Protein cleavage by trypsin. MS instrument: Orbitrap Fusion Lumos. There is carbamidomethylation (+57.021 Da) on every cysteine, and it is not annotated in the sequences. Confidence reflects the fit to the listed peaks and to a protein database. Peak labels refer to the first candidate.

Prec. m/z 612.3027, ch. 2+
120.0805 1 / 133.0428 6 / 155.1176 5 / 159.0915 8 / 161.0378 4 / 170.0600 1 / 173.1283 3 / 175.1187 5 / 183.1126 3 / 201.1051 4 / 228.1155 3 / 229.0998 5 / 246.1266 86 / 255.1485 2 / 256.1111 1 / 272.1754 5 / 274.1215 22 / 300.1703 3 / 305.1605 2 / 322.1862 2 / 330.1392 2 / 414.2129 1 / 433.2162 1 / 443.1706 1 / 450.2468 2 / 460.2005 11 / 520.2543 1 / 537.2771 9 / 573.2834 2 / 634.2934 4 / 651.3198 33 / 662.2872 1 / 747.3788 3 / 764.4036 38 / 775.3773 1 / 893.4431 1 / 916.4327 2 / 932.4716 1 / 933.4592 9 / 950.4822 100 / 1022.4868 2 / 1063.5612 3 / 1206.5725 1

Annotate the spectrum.
y1 +R (175.1187); y2 +F (322.1862); y3 +Q (450.2468); y4 +S (537.2771); y5 +N (651.3198); y6 +L (764.4036); y7 +W (950.4822); y8 +I (1063.5612); b2 +CI (274.1215); b3 +W (460.2005); b4 +L (573.2834); y2-NH3 (305.1605); y3-NH3 (433.2162); y4-NH3 (520.2543); y5-NH3 (634.2934); y6-NH3 (747.3788); y7-H2O (932.4716); y7-NH3 (933.4592); b2-H2O (256.1111); a1 (133.0428); a2 (246.1266); internal-IW-CO (272.1754); internal-IW (300.1703); internal-NSQ (330.1392); internal-WLN (414.2129); Imm-F (120.0805); Imm-W (159.0915)

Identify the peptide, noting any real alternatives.
CIWLNSQFR [confident]

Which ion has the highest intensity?
The m/z 950.4822 peak is y7, meaning the last 7 residues (WLNSQFR), charge 1+.

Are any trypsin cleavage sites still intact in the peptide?
No missed cleavages.

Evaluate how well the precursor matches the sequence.
-0.7 ppm, based on a calculated m/z of 612.3031.

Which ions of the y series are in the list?
y1, y2, y3, y4, y5, y6, y7 and y8.